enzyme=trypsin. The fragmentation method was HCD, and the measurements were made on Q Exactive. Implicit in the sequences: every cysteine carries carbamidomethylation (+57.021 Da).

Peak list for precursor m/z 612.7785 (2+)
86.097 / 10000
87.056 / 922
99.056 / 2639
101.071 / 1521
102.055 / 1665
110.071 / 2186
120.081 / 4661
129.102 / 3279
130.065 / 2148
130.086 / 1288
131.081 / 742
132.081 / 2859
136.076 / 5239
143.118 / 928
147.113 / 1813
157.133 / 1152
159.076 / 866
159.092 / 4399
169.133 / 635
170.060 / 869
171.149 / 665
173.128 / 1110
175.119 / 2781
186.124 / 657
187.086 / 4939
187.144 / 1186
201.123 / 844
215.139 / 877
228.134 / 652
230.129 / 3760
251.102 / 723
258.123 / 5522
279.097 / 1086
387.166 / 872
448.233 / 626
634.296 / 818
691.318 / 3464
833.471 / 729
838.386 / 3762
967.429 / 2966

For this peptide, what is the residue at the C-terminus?
Arginine [R].

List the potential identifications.
AWEFGGECIR
Match confidence: confident, 99%

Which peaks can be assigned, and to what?
Imm-L/I = 86.10; Imm-E = 102.06; Imm-F = 120.08; Imm-W = 159.09; y1 = 175.12; a2 = 230.13; b2 = 258.12; b3 = 387.17; y3 = 448.23; y5 = 634.30; y6 = 691.32; y7 = 838.39; y8 = 967.43

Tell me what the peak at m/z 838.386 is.
The ion observed at m/z 838.386 is y7. It represents the last 7 residues (FGGECIR), charge 1+.

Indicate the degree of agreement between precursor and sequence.
Calculated m/z: 612.7769; error: +2.5 ppm.